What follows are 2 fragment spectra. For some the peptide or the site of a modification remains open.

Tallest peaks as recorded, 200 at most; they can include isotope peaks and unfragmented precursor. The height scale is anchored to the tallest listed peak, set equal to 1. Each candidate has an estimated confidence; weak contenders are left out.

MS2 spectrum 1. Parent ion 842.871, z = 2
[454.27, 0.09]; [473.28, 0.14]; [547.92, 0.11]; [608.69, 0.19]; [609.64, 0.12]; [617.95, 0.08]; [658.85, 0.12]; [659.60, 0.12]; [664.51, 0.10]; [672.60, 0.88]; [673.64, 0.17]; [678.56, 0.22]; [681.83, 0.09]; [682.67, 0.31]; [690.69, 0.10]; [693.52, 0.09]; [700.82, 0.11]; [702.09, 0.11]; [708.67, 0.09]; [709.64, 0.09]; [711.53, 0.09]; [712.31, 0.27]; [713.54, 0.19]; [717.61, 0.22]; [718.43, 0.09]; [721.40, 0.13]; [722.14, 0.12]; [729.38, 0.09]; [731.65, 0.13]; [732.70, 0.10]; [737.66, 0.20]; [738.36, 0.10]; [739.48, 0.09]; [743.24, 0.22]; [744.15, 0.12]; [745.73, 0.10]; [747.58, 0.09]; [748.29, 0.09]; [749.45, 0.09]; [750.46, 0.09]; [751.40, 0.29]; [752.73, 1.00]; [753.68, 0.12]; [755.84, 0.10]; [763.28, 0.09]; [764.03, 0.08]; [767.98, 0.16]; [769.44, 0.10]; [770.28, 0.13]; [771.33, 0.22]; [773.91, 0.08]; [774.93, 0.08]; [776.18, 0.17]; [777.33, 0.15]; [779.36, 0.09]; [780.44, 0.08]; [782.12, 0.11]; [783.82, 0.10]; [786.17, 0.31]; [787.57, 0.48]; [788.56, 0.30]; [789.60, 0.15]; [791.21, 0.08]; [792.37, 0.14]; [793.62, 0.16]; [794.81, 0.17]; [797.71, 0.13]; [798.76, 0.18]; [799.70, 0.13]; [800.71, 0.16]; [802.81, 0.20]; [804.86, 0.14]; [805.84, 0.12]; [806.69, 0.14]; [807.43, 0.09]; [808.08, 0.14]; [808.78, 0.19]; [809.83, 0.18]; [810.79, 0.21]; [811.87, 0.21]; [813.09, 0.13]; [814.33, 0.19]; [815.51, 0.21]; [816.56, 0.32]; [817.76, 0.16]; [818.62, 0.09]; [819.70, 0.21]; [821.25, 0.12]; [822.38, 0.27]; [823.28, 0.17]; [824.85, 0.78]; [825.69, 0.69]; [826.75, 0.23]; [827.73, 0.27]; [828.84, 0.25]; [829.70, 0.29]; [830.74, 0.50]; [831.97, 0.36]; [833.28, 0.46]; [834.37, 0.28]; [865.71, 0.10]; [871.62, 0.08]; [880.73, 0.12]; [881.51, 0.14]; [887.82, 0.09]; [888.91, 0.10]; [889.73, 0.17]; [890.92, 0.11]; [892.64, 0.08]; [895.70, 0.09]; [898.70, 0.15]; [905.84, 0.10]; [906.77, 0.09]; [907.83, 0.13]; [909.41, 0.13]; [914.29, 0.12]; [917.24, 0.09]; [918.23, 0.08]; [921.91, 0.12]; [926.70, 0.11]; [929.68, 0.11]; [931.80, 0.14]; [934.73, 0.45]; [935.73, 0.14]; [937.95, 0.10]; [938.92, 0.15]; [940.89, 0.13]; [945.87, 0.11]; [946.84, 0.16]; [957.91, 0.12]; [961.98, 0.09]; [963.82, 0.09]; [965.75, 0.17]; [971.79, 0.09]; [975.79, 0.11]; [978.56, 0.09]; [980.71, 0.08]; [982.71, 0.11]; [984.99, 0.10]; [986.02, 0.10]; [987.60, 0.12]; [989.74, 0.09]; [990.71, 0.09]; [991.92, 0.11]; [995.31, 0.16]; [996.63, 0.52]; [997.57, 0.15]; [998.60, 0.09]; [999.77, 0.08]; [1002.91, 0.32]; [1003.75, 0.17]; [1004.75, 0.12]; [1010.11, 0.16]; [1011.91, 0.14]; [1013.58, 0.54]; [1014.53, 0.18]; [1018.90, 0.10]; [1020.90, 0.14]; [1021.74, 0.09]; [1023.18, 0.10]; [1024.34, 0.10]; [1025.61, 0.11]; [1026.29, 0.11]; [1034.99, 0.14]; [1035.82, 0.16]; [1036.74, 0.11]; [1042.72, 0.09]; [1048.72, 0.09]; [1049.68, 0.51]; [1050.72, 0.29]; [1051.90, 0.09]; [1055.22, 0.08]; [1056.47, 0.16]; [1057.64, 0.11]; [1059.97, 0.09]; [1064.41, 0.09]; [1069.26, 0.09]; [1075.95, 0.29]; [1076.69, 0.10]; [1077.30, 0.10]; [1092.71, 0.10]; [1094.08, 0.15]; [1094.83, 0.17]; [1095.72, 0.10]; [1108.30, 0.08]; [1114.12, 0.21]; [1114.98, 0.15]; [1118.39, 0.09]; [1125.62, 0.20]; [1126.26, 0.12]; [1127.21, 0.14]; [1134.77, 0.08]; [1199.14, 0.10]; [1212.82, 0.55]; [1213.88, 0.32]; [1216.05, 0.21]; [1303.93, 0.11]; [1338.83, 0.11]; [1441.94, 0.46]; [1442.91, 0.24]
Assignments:
ion	m/z
y6	672.60
y7	787.57
y8	934.73
y9	1049.68
y10	1212.82
y12	1441.94
y13^2+	786.17
b4	473.28
b6	751.40
b8	1013.58
b7-NH3	881.51
y6 isotope	673.64
y7 isotope	788.56
y8 isotope	935.73
b8 isotope	1014.53
y9 isotope	1050.72
y10 isotope	1213.88
y12 isotope	1442.91
Hits:
1. NENN(+0.98)YDFDPLDVTK 65%
2. NEN(+0.98)NYDFDPLDVTK 30%
Positional isomers that this scan does not fully resolve.

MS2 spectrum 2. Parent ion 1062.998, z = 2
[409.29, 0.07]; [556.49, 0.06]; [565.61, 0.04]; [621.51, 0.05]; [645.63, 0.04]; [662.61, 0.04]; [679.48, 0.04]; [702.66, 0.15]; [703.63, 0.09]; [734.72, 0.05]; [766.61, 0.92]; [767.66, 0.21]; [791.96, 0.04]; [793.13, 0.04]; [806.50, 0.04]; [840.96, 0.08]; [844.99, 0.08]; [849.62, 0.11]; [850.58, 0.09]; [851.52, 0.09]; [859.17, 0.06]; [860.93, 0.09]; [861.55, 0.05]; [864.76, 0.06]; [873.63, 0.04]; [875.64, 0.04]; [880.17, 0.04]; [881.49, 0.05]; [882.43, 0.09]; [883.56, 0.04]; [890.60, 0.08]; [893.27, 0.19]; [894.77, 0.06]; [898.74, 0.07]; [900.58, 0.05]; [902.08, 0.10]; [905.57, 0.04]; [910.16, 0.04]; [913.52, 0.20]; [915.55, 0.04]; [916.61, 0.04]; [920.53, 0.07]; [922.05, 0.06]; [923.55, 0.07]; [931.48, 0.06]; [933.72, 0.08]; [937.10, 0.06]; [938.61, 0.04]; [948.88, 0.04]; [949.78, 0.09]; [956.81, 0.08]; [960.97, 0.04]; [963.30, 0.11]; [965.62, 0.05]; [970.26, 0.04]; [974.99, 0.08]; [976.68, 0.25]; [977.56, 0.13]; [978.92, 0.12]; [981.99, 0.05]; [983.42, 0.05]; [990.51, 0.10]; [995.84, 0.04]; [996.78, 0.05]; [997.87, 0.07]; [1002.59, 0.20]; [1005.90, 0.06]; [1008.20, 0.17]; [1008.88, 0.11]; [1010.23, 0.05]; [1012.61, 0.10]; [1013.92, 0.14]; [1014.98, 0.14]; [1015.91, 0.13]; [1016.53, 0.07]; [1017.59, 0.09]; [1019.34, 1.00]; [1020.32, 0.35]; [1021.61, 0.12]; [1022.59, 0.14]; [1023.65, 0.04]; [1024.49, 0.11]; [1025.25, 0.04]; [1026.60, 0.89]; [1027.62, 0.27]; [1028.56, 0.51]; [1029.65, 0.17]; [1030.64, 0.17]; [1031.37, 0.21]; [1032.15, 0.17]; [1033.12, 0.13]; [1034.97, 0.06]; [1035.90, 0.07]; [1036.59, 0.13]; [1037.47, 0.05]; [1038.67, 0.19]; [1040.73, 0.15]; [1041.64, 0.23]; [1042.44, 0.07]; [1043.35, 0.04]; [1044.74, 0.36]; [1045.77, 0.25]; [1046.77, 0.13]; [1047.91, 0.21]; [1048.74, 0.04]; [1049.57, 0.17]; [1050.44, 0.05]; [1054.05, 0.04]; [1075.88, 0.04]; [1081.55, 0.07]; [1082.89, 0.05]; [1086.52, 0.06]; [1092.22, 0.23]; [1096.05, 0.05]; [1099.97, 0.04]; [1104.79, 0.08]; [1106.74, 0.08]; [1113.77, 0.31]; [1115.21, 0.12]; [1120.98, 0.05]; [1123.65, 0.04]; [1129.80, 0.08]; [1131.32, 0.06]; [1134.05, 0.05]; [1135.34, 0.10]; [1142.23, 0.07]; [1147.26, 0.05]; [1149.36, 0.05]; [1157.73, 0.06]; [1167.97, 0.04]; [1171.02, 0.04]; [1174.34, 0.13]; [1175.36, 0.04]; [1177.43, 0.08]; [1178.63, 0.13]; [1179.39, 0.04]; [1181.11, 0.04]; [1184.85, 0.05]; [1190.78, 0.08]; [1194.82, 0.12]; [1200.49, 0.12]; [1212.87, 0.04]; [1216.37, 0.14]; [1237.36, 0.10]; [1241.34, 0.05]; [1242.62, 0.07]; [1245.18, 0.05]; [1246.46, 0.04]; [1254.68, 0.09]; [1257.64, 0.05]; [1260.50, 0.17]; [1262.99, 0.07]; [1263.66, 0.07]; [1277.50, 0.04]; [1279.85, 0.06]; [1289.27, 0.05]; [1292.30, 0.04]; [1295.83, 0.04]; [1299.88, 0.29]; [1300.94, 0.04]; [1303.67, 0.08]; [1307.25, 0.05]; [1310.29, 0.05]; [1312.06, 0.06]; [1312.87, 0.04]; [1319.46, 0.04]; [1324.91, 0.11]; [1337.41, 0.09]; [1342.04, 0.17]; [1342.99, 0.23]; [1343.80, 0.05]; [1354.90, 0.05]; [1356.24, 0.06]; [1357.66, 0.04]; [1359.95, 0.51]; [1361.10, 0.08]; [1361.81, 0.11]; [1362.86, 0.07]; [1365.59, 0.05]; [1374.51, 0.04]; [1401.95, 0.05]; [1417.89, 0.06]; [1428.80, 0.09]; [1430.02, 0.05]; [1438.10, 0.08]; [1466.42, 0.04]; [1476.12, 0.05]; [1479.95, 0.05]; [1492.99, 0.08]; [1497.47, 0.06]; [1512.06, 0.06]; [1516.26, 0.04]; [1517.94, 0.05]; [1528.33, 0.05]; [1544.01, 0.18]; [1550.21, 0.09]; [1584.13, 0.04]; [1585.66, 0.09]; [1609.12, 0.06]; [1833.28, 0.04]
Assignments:
ion	m/z
y4	556.49
y6	766.61
y7	913.52
y8	1026.60
y9	1113.77
y11	1299.88
y12	1428.80
y13	1544.01
y15^2+	893.27
y16^2+	949.78
b9	1012.61
b11	1212.87
b12	1359.95
b5-NH3	565.61
b11-H2O	1194.82
y6 isotope	767.66
y8 isotope	1027.62
y11 isotope	1300.94
b12 isotope	1361.10
Hits:
1. NLIQIDEGESLM(+15.99)PIM(+31.99)DMK 45%
2. NLIQIDEGESLM(+15.99)PIMDM(+31.99)K 40%
Positional isomers that this scan does not fully resolve.

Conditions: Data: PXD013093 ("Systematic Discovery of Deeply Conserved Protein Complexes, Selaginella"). The sample was obtained from Selaginella moellendorffii. Recorded for this sample: run type: fraction series; material: green tissue; extract: native protein extract, size exclusion chromatography; fraction: SEC fraction 04. Cleavage enzyme: trypsin. MS/MS acquired on Orbitrap Fusion Lumos. Fragment tolerance: 0.5 m/z.